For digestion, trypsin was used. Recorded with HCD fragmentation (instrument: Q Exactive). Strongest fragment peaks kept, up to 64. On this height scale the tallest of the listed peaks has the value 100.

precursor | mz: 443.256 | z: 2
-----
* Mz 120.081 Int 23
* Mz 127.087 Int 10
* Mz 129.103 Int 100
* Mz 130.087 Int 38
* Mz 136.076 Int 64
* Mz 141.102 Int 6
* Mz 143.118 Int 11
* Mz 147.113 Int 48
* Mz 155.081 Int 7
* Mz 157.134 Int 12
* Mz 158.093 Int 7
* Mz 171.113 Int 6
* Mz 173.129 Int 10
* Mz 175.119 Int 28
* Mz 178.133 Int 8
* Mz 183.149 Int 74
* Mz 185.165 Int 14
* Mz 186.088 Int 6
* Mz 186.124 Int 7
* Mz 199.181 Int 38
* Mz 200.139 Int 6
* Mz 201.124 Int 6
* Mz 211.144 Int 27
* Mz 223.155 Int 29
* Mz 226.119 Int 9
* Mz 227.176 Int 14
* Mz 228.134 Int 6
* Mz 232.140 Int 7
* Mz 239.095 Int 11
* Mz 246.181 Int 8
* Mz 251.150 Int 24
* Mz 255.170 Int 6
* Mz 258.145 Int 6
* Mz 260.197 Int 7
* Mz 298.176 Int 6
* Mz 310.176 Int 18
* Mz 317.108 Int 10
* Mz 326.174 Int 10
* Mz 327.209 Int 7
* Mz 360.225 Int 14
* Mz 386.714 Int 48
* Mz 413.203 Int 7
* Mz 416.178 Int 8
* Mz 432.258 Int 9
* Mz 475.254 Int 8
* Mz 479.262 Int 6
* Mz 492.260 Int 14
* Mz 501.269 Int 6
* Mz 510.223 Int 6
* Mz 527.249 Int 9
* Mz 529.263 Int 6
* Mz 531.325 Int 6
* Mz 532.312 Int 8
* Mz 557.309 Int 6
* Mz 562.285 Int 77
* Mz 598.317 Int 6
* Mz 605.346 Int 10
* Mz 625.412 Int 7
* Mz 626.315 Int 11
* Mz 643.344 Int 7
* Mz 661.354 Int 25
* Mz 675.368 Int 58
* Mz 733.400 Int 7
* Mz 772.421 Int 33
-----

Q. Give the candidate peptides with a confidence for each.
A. IPLSDNVK
Confidence in the match: confident, 99%

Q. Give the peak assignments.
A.
129.103  y1-H2O
130.087  y1-NH3
147.113  y1
183.149  a2
211.144  b2
246.181  y2
298.176  PLS internal
317.108  SDN internal
360.225  y3
386.714  y7^2
413.203  PLSD internal
416.178  SDNV internal
475.254  y4
527.249  PLSDN internal
562.285  y5
626.315  PLSDNV internal
675.368  y6
772.421  y7